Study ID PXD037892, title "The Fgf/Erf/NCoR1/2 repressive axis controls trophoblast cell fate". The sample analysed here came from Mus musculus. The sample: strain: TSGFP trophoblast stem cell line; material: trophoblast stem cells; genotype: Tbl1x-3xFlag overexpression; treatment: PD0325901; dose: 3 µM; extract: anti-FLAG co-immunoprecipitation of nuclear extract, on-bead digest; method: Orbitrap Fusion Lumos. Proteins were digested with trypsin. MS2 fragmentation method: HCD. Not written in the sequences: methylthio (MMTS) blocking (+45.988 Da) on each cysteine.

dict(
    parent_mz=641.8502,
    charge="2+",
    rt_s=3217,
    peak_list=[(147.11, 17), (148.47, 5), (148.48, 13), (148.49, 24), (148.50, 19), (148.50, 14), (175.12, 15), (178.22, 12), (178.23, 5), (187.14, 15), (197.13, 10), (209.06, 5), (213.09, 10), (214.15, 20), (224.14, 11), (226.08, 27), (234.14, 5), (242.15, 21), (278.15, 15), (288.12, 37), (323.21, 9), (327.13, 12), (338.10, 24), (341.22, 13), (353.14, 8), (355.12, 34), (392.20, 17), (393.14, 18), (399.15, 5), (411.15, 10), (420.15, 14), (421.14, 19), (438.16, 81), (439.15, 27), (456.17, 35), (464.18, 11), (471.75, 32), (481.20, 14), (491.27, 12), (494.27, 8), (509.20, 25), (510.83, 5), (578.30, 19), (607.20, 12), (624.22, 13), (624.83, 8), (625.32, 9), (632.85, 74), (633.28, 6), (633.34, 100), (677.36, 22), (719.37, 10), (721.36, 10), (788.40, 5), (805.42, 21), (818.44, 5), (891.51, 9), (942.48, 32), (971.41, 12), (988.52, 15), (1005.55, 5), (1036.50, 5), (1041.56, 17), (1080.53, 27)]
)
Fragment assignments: {"147.11": "y1", "278.15": "y2", "392.20": "y3", "491.27": "y4", "677.36": "y6", "805.42": "y7", "942.48": "y8", "471.75": "y8(2+)", "1041.56": "y9", "242.15": "b2", "341.22": "b3", "891.51": "b8", "1005.55": "b9", "788.40": "y7-NH3", "224.14": "b2-H2O", "323.21": "b3-H2O", "988.52": "b9-NH3", "494.27": "b9-H2O(2+)", "214.15": "a2", "632.85": "parent-H2O(2+)", "633.34": "parent-NH3(2+)"}
Candidates: {"QLVHQSVVNMK": "99%"}
Mods: none
Calculated mass: 1281.6863 Da
Share of listed intensity explained: 41%
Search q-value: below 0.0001
Protein match: Cyclin-dependent kinase 12 (Cdk12, Q14AX6)
Protein positions: 776-786
Species: Mus musculus